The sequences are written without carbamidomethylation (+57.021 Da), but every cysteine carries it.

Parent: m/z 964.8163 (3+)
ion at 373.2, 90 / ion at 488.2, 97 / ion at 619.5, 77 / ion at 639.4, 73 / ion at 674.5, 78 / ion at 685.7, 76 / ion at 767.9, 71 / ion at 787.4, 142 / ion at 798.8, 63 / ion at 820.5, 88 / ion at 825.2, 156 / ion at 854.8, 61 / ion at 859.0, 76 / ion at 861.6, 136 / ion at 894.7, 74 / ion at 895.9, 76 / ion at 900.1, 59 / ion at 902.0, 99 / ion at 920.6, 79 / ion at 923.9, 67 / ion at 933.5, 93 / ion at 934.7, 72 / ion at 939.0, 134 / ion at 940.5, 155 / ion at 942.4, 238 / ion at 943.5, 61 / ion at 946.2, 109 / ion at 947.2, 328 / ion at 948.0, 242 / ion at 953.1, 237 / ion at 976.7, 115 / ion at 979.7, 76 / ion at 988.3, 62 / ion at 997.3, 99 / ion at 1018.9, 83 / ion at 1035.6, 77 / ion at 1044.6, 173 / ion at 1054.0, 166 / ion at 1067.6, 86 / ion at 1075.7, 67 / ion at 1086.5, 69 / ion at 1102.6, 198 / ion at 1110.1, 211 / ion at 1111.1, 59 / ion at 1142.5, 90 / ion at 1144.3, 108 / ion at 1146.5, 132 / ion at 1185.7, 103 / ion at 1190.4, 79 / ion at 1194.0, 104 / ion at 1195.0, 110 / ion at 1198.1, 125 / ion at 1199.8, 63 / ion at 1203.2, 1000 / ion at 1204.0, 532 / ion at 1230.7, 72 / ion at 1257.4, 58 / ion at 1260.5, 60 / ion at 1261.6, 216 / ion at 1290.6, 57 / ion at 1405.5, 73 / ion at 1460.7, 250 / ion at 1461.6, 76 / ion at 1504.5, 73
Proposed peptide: RPASNMDPYVVASM(+15.99)IAATTILWDPEK (0.85)
Modifications: oxidation on M14
Elemental formula: C128H202N32O40S2
Error: +2.5 ppm
Share of listed intensity explained: 30%
Backbone bonds with an ion: 8 of 25
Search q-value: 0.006
From protein: Glutamine synthetase (KP509_26G044000, A0A8T2RN05)
Location: 332-357
Neutral mass: 2891.427 Da
Order taken from the database: R1-V11, A12-I15, P24-K26
Annotated peaks:
373.2 → y3
488.2 → y4
639.4 → b6-H2O
674.5 → y5
787.4 → y6
825.2 → b15 2+
895.9 → b17 2+
997.3 → b19 2+
1044.6 → b20-H2O 2+
1054.0 → b20 2+
1102.6 → y9
1194.0 → b22-H2O 2+
1203.2 → b22 2+
1230.7 → b11

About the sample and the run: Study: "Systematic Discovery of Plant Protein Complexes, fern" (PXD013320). Species of origin: Ceratopteris richardii. The sample: run type: fraction series; material: frond extract; extract: native extract, size exclusion chromatography. Enzyme: trypsin. Instrument for these spectra: Orbitrap Fusion. Fragment m/z values are accurate only to about 0.5.